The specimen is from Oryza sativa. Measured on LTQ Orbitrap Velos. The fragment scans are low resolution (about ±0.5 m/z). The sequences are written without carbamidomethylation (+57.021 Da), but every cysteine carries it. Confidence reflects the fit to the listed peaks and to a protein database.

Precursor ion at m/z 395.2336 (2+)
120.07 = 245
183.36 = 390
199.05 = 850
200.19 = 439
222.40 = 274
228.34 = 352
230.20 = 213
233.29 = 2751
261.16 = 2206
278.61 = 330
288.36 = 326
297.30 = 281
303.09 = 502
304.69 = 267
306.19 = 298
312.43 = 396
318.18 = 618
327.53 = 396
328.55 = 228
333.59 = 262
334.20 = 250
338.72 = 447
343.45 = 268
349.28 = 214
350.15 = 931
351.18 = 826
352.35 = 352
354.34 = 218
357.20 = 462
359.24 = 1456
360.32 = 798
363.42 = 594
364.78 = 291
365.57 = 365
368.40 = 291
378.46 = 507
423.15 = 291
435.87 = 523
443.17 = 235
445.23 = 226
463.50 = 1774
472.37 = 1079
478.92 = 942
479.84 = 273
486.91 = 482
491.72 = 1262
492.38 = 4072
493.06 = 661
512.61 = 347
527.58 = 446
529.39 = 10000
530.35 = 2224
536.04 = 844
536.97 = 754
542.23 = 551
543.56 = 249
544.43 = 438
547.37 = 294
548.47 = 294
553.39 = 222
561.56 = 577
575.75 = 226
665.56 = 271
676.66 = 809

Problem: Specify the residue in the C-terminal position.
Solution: Arginine, i.e. R.

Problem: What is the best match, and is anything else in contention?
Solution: LM(+15.99)GIALR - 0.98

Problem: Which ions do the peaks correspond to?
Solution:
y2 +LR: 288.36
y3 +A: 359.24
y4 +I: 472.37
y5 +G: 529.39
b2 +LM(+15.99): 261.16
b3 +G: 318.18
a2: 233.29
y5 M+1: 530.35

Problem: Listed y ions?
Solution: y2, y3, y4 and y5.

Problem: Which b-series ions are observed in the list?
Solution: b2 and b3.